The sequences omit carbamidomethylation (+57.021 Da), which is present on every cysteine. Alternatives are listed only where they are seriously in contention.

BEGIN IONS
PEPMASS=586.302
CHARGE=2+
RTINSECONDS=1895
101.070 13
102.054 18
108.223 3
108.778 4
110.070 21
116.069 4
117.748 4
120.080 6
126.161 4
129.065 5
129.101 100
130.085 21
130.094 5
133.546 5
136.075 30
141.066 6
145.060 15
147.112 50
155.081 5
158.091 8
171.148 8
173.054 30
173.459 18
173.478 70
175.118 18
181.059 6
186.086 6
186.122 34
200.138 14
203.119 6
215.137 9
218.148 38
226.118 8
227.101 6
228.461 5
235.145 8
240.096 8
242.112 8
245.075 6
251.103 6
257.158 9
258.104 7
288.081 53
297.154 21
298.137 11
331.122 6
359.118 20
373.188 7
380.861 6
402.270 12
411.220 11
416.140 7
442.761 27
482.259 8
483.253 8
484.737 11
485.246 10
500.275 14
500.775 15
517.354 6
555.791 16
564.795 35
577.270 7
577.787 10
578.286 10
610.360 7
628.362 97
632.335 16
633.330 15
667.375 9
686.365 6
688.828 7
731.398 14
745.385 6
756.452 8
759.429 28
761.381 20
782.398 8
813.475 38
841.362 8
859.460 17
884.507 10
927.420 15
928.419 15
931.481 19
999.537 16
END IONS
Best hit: [Carbamyl]-EDAGKPEALAK - 0.90
Modifications: carbamylation on the N-terminus
Chemical formula: C49H82N14O19
Intensity explained: 50%
Bonds covered: 9 of 10
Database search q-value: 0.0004
Stretches of unproven order: P6-E7
Matched peaks: 129.101: y1-H2O, 628.362: y6, 288.081: b2, 147.112: y1, 813.475: y8, 218.148: y2, 173.054: b1, 442.761: y9^2, 130.085: y1-NH3, 359.118: b3, 102.054: imm E, 999.537: y10, 145.060: a1, 500.775: y10^2 13C, 200.138: y2-H2O, 500.275: y10^2, 402.270: y4, 298.137: internal PEA, 411.220: internal PEAL, 578.286: prec-NH3^2 13C, 884.507: y9, 577.787: prec-NH3^2, 257.158: internal AGK, 482.259: internal PEALA, 841.362: b8, 756.452: y7, 416.140: b4, 610.360: y6-H2O, 331.122: a3

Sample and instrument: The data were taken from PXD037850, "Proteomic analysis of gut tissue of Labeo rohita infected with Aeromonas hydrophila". The biological source of the sample is Labeo rohita. Recorded for this sample: material: intestine tissue; treatment: vehicle (PBS injection); time: 48 hours post infection. The peptides come from proteins digested with trypsin. MS/MS on Orbitrap Fusion, fragmentation by HCD.